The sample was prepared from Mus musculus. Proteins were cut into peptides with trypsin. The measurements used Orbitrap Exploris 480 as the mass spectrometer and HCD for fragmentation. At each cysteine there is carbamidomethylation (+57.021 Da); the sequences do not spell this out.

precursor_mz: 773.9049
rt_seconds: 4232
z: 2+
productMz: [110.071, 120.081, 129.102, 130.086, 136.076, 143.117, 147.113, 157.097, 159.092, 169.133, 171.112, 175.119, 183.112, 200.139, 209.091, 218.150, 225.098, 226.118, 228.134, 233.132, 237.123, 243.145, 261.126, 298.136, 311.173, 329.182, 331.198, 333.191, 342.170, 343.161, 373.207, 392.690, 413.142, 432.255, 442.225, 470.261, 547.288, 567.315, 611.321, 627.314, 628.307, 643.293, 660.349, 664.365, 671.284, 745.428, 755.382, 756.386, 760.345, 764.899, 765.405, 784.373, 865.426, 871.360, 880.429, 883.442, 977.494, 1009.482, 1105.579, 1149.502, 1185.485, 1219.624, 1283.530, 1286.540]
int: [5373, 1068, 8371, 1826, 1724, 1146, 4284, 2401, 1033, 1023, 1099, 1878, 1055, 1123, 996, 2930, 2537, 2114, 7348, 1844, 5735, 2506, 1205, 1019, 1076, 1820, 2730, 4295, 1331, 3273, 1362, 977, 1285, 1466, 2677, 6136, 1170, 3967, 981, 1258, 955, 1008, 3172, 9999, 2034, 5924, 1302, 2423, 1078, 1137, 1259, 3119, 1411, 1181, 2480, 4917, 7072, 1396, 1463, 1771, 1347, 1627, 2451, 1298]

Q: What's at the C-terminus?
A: Lysine, i.e. K.

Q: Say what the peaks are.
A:
y_1 +K: 147.113
y_3 +PE: 373.207
y_4 +P: 470.261
y_5 +P: 567.315
y_6 +P: 664.365
b_2 +HS: 225.098
b_6: 671.284
b_7 +I: 784.373
b_7^2: 392.690
b_8 +V: 883.442
b_8^2: 442.225
y_1-H2O: 129.102
y_1-NH3: 130.086
y_7-H2O: 745.428
b_8-H2O: 865.426
a_6: 643.293
p-H2O^2: 764.899
H immonium: 110.071
F immonium: 120.081
p-H2O^2 iso1: 765.405

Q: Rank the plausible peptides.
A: HSQNGFIVPPPPEK (confident, 99%)

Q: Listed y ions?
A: y1, y3, y4, y5 and y6.

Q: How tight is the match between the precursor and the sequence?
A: Calculated m/z: 773.9043; error: +0.8 ppm.